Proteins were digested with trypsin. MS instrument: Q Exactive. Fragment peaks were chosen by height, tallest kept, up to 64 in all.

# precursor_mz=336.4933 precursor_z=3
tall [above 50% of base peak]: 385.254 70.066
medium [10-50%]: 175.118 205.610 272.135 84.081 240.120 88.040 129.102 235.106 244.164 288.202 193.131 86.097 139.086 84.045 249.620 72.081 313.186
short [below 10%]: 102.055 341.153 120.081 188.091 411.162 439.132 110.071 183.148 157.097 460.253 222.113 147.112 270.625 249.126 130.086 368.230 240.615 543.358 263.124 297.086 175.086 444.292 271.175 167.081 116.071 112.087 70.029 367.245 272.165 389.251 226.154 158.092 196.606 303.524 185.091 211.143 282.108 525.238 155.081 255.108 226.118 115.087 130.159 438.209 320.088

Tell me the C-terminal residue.
That is arginine (R).

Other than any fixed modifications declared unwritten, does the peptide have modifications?
Yes. Present: phosphorylation on S3.

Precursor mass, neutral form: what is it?
1006.458 Da, calculated as (m/z − 1.00728) × 3.

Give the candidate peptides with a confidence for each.
- DRS(+79.97)PSPLR, 90%
- DRSPS(+79.97)PLR, 5%

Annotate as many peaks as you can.
ion	m/z
y_1	175.118
y_2	288.202
y_3	385.254
y_3^2	193.131
b_2	272.135
b_3	439.132
y_1-NH3	158.092
y_2-NH3	271.175
y_3-H2O	367.245
y_3-NH3	368.230
b_2-NH3	255.108
b_3-H3PO4	341.153
b_4-H3PO4	438.209
b_5-H3PO4	525.238
b_5-H3PO4^2	263.124
a_1	88.040
int PS-CO	157.097
int PS-H2O	167.081
int PL-CO	183.148
int PS	185.091
int PL	211.143
imm. P	70.066
imm. L/I	86.097
imm. R-NH3	112.087

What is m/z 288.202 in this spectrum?
m/z 288.202 is assigned as y_2, that is, the last 2 residues (LR), charge 1+.

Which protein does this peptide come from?
Calcium-regulated heat stable protein 1 (Carhsp1, Q9WU49, Rattus norvegicus), residues 28 to 35.

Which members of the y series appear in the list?
y1, y2 and y3.